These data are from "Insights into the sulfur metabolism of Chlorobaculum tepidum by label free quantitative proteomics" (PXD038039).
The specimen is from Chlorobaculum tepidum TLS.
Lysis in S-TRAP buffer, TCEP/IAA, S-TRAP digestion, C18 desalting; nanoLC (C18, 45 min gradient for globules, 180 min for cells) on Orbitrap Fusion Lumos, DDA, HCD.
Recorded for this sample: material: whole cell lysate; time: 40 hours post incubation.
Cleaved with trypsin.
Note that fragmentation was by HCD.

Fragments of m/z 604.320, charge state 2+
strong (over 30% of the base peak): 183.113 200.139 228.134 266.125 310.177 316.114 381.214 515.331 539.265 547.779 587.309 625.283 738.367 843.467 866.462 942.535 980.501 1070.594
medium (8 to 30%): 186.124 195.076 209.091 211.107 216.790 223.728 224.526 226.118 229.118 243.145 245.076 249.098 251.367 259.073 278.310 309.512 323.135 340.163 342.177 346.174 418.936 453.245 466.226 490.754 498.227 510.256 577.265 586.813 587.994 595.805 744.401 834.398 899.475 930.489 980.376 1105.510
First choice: LNNKIDEAYK
How sure: 0.99
PTMs: none
Matched intensity: 52%
Species: Chlorobaculum tepidum
Observed mass: 1206.625 Da
Termini: one end was not made by the enzyme
Order not fixed by the main ion series: Y9-K10
Peak identities: 200.14 (a2), 211.11 (b2-17), 228.13 (b2), 229.12 (int ID), 243.15 (int NK), 245.08 (int DE), 310.18 (y2), 316.11 (int DEA), 342.18 (b3), 381.21 (y3), 453.25 (b4-17), 490.75 (y8^2), 510.26 (y4), 539.27 (y9-17^2), 547.78 (y9^2), 595.81 (prec-17^2), 625.28 (y5), 738.37 (y6), 866.46 (y7), 980.50 (y8)